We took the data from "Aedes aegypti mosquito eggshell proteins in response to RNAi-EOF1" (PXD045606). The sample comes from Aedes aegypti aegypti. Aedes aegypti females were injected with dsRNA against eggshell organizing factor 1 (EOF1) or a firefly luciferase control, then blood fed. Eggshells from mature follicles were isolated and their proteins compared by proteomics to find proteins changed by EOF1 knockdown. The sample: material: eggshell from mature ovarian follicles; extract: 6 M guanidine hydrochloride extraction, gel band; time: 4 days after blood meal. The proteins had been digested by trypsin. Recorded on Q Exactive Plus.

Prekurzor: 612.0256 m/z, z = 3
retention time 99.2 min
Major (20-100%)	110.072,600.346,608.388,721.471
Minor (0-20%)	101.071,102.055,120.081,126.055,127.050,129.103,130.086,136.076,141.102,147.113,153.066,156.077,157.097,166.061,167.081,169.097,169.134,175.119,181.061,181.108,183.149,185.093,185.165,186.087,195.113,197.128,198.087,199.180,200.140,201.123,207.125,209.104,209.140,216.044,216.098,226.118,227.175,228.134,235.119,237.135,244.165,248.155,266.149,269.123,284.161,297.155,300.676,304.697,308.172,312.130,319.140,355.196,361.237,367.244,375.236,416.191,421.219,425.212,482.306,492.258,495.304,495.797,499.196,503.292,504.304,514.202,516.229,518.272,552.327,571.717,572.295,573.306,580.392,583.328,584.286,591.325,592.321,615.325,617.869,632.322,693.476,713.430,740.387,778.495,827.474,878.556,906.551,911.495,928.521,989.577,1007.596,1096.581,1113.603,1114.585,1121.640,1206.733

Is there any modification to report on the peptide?
The answer is no.

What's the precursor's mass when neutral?
1833.055 Da = 3 × (m/z − 1.00728).

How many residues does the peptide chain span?
16 residues long.

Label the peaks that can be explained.
Q immonium (101.071), y1 (175.119), internal-GQ (186.087), internal-TN-18 (198.087), internal-LI-28 (199.180), internal-NL-28 (200.140), internal-SI (201.123), internal-TN (216.098), internal-PQ (226.118), internal-LI (227.175), internal-NL (228.134), b2-17 (237.135), b4(2+) (248.155), y5(2+) (300.676), b5(2+) (304.697), b6(2+) (361.237), b3 (367.244), y3 (375.236), b4 (495.304), y4 (503.292), b9(2+) (504.304), a5 (580.392), y5 (600.346), b5 (608.388), b11(2+) (617.869), a6 (693.476), y6 (713.430), b6 (721.471), b7 (778.495), y7 (827.474), a8 (878.556), b8 (906.551), y8-17 (911.495), y8 (928.521), b9 (1007.596), y10-17 (1096.581), y10 (1113.603), b10 (1121.640)

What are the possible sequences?
RPLQLIGQTNLPQSIR, probability 0.99

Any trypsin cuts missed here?
None.

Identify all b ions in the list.
b3, b4, b5, b6, b7, b8, b9, b10 and b11.

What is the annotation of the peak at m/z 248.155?
m/z 248.155 = b4(2+); the first 4 residues (RPLQ), charge 2+.